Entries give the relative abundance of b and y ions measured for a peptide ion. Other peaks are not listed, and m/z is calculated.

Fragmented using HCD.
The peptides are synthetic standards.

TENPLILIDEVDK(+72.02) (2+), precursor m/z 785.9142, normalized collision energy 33
1. moz = 1340.731, y = 15, label = y11
2. moz = 1226.688, y = 75, label = y10
3. moz = 1129.635, y = 23, label = y9
4. moz = 1016.551, y = 62, label = y8
5. moz = 903.467, y = 100, label = y7
6. moz = 790.383, y = 45, label = y6
7. moz = 677.299, y = 36, label = y5
8. moz = 613.848, y = 10, label = y10(2+)
9. moz = 562.272, y = 22, label = y4
10. moz = 555.277, y = 8, label = b5
11. moz = 442.193, y = 13, label = b4
12. moz = 345.140, y = 23, label = b3
13. moz = 334.161, y = 9, label = y2
14. moz = 231.098, y = 69, label = b2

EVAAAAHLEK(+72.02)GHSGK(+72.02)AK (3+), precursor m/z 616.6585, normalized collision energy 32
1. moz = 1335.702, y = 3, label = y11
2. moz = 1198.643, y = 15, label = y10
3. moz = 1149.590, y = 1, label = b11
4. moz = 1085.559, y = 13, label = y9
5. moz = 956.516, y = 9, label = y8
6. moz = 892.452, y = 2, label = b9
7. moz = 859.963, y = 3, label = y16(2+)
8. moz = 851.431, y = 1, label = b16(2+)
9. moz = 815.913, y = 2, label = b15(2+)
10. moz = 810.429, y = 100, label = y15(2+)
11. moz = 774.910, y = 35, label = y14(2+)
12. moz = 756.400, y = 23, label = y7
13. moz = 739.392, y = 43, label = y13(2+)
14. moz = 703.873, y = 24, label = y12(2+)
15. moz = 699.378, y = 9, label = y6
16. moz = 668.354, y = 36, label = y11(2+)
17. moz = 650.326, y = 1, label = b7
18. moz = 599.825, y = 16, label = y10(2+)
19. moz = 562.320, y = 16, label = y5
20. moz = 543.283, y = 3, label = y9(2+)
21. moz = 513.267, y = 1, label = b6
22. moz = 478.762, y = 11, label = y8(2+)
23. moz = 475.287, y = 6, label = y4
24. moz = 418.266, y = 2, label = y3
25. moz = 378.704, y = 6, label = y7(2+)
26. moz = 371.193, y = 2, label = b4
27. moz = 350.193, y = 11, label = y6(2+)
28. moz = 300.155, y = 11, label = b3
29. moz = 229.118, y = 35, label = b2
30. moz = 218.150, y = 9, label = y2
31. moz = 147.113, y = 12, label = y1

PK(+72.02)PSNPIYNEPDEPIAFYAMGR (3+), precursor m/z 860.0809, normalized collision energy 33
1. moz = 1772.795, y = 5, label = y15
2. moz = 1609.732, y = 9, label = y14
3. moz = 1553.712, y = 4, label = b13
4. moz = 1495.689, y = 4, label = y13
5. moz = 1366.646, y = 78, label = y12
6. moz = 1269.593, y = 13, label = y11
7. moz = 1212.589, y = 10, label = b10
8. moz = 1154.566, y = 26, label = y10
9. moz = 1083.547, y = 3, label = b9
10. moz = 1025.524, y = 77, label = y9
11. moz = 969.504, y = 9, label = b8
12. moz = 943.443, y = 5, label = y16(2+)
13. moz = 928.471, y = 10, label = y8
14. moz = 815.387, y = 45, label = y7
15. moz = 806.441, y = 24, label = b7
16. moz = 777.360, y = 2, label = b13(2+)
17. moz = 744.350, y = 24, label = y6
18. moz = 693.357, y = 5, label = b6
19. moz = 683.827, y = 5, label = y12(2+)
20. moz = 655.325, y = 2, label = b11(2+)
21. moz = 606.798, y = 4, label = b10(2+)
22. moz = 596.304, y = 100, label = b5
23. moz = 513.266, y = 6, label = y9(2+)
24. moz = 482.261, y = 2, label = b4
25. moz = 434.218, y = 12, label = y4
26. moz = 403.724, y = 6, label = b7(2+)
27. moz = 395.229, y = 2, label = b3
28. moz = 363.181, y = 6, label = y3
29. moz = 347.182, y = 13, label = b6(2+)
30. moz = 298.176, y = 36, label = b2
31. moz = 232.140, y = 6, label = y2
32. moz = 175.119, y = 10, label = y1

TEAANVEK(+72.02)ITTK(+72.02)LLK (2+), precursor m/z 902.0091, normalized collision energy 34
1. moz = 1572.921, y = 6, label = y13
2. moz = 1501.884, y = 12, label = y12
3. moz = 1430.846, y = 24, label = y11
4. moz = 1316.804, y = 28, label = y10
5. moz = 1217.735, y = 96, label = y9
6. moz = 1129.573, y = 4, label = b10
7. moz = 1088.693, y = 45, label = y8
8. moz = 1028.526, y = 8, label = b9
9. moz = 888.576, y = 54, label = y7
10. moz = 775.492, y = 65, label = y6
11. moz = 674.445, y = 28, label = y5
12. moz = 586.283, y = 15, label = b6
13. moz = 573.397, y = 26, label = y4
14. moz = 487.215, y = 14, label = b5
15. moz = 373.281, y = 20, label = y3
16. moz = 373.172, y = 21, label = b4
17. moz = 302.135, y = 89, label = b3
18. moz = 260.197, y = 14, label = y2
19. moz = 231.098, y = 100, label = b2
20. moz = 147.113, y = 21, label = y1

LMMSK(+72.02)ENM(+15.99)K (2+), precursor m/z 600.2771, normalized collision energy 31
1. moz = 1086.463, y = 20, label = y8
2. moz = 1053.441, y = 1, label = b8
3. moz = 955.422, y = 89, label = y7
4. moz = 824.382, y = 80, label = y6
5. moz = 792.363, y = 3, label = b6
6. moz = 737.350, y = 29, label = y5
7. moz = 663.320, y = 2, label = b5
8. moz = 543.735, y = 8, label = y8(2+)
9. moz = 537.234, y = 29, label = y4
10. moz = 478.215, y = 30, label = y7(2+)
11. moz = 412.695, y = 10, label = y6(2+)
12. moz = 408.191, y = 24, label = y3
13. moz = 376.172, y = 10, label = b3
14. moz = 369.179, y = 6, label = y5(2+)
15. moz = 294.148, y = 14, label = y2
16. moz = 269.121, y = 2, label = y4(2+)
17. moz = 245.132, y = 100, label = b2
18. moz = 147.113, y = 28, label = y1

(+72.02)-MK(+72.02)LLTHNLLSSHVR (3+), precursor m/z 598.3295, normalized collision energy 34
1. moz = 1276.712, y = 4, label = y11
2. moz = 1163.628, y = 11, label = y10
3. moz = 1095.587, y = 19, label = b8
4. moz = 1062.580, y = 15, label = y9
5. moz = 982.503, y = 34, label = b7
6. moz = 925.521, y = 52, label = y8
7. moz = 868.460, y = 5, label = b6
8. moz = 811.478, y = 25, label = y7
9. moz = 795.460, y = 22, label = y13(2+)
10. moz = 731.401, y = 3, label = b5
11. moz = 698.394, y = 65, label = y6
12. moz = 695.402, y = 34, label = y12(2+)
13. moz = 638.860, y = 19, label = y11(2+)
14. moz = 630.353, y = 10, label = b4
15. moz = 585.310, y = 100, label = y5
16. moz = 582.318, y = 30, label = y10(2+)
17. moz = 548.297, y = 3, label = b8(2+)
18. moz = 531.794, y = 36, label = y9(2+)
19. moz = 517.269, y = 12, label = b3
20. moz = 498.278, y = 19, label = y4
21. moz = 463.264, y = 2, label = y8(2+)
22. moz = 411.246, y = 8, label = y3
23. moz = 404.185, y = 58, label = b2
24. moz = 349.701, y = 4, label = y6(2+)
25. moz = 293.159, y = 5, label = y5(2+)
26. moz = 274.187, y = 6, label = y2
27. moz = 249.643, y = 4, label = y4(2+)
28. moz = 206.127, y = 4, label = y3(2+)
29. moz = 204.069, y = 8, label = b1
30. moz = 175.119, y = 21, label = y1

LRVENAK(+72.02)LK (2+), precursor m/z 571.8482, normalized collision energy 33
1. moz = 996.584, y = 45, label = b8
2. moz = 883.500, y = 100, label = b7
3. moz = 873.504, y = 17, label = y7
4. moz = 774.436, y = 5, label = y6
5. moz = 683.383, y = 30, label = b6
6. moz = 645.393, y = 9, label = y5
7. moz = 612.346, y = 8, label = b5
8. moz = 531.350, y = 3, label = y4
9. moz = 515.306, y = 1, label = y8(2+)
10. moz = 498.303, y = 10, label = b4
11. moz = 460.313, y = 9, label = y3
12. moz = 442.253, y = 9, label = b7(2+)
13. moz = 270.192, y = 5, label = b2
14. moz = 260.197, y = 39, label = y2
15. moz = 147.113, y = 56, label = y1

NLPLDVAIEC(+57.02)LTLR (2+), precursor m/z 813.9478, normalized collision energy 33
1. moz = 1074.598, y = 6, label = y9
2. moz = 723.404, y = 6, label = b7
3. moz = 652.366, y = 3, label = b6
4. moz = 553.298, y = 14, label = b5
5. moz = 502.335, y = 100, label = y4
6. moz = 389.251, y = 46, label = y3
7. moz = 325.187, y = 5, label = b3
8. moz = 288.203, y = 5, label = y2
9. moz = 228.134, y = 10, label = b2
10. moz = 175.119, y = 38, label = y1

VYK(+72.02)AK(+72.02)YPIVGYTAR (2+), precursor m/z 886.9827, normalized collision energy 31
1. moz = 1510.826, y = 10, label = y12
2. moz = 1426.762, y = 3, label = b11
3. moz = 1310.710, y = 21, label = y11
4. moz = 1239.673, y = 25, label = y10
5. moz = 1206.677, y = 1, label = b9
6. moz = 1039.557, y = 47, label = y9
7. moz = 897.472, y = 2, label = b6
8. moz = 876.494, y = 100, label = y8
9. moz = 837.448, y = 3, label = y13(2+)
10. moz = 779.441, y = 4, label = y7
11. moz = 755.917, y = 2, label = y12(2+)
12. moz = 734.408, y = 10, label = b5
13. moz = 666.357, y = 16, label = y6
14. moz = 620.340, y = 1, label = y10(2+)
15. moz = 567.289, y = 18, label = y5
16. moz = 534.292, y = 12, label = b4
17. moz = 510.267, y = 4, label = y4
18. moz = 463.255, y = 49, label = b3
19. moz = 390.224, y = 1, label = y7(2+)
20. moz = 263.139, y = 11, label = b2
21. moz = 246.156, y = 1, label = y2
22. moz = 175.119, y = 60, label = y1